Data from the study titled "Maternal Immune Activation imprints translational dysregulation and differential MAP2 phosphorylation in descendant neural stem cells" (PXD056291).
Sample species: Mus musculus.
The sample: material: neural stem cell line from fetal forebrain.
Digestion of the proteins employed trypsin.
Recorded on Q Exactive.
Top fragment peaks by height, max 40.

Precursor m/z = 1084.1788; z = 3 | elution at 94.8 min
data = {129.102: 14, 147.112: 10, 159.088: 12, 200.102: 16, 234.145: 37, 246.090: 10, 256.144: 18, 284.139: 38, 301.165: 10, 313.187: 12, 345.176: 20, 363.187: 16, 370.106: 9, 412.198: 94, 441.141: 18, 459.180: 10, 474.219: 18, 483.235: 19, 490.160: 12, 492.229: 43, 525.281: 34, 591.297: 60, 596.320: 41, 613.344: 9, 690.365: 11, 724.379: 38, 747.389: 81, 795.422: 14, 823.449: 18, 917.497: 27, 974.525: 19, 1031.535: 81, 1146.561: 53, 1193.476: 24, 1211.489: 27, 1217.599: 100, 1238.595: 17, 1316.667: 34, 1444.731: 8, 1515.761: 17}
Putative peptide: MNEDTGTDYLAPWQLAQVADGGGIGVVEESK, probability 0.99
Modifications: none; Formula: C140H216N36O51S; Theoretical neutral mass: 3249.5136 Da; Mass error: +0.3 ppm; Matched intensity: 88%; From protein: Prostaglandin reductase 2 (Ptgr2, Q8VDQ1); Residues: 56-86; Organism: Mus musculus; Order not shown by the fragments: M1-N2, E3-D4, T5-A11, P12-L15, G23-I24
Peak annotations: 147.112 = y1, 234.145 = y2, 363.187 = y3, 492.229 = y4, 591.297 = y5, 690.365 = y6, 747.389 = y7, 917.497 = y9, 1031.535 = y11, 1146.561 = y12, 1217.599 = y13, 1316.667 = y14, 1444.731 = y15, 1515.761 = y16, 246.090 = b2, 490.160 = b4, 1211.489 = b11, 129.102 = y1-H2O, 345.176 = y3-H2O, 474.219 = y4-H2O, 1193.476 = b11-H2O, 200.102 = internal-AQ, 256.144 = internal-PW-CO, 284.139 = internal-PW, 313.187 = internal-QLA, 412.198 = internal-PWQ, 483.235 = internal-APWQ, 525.281 = internal-PWQL, 596.320 = internal-PWQLA, 724.379 = internal-PWQLAQ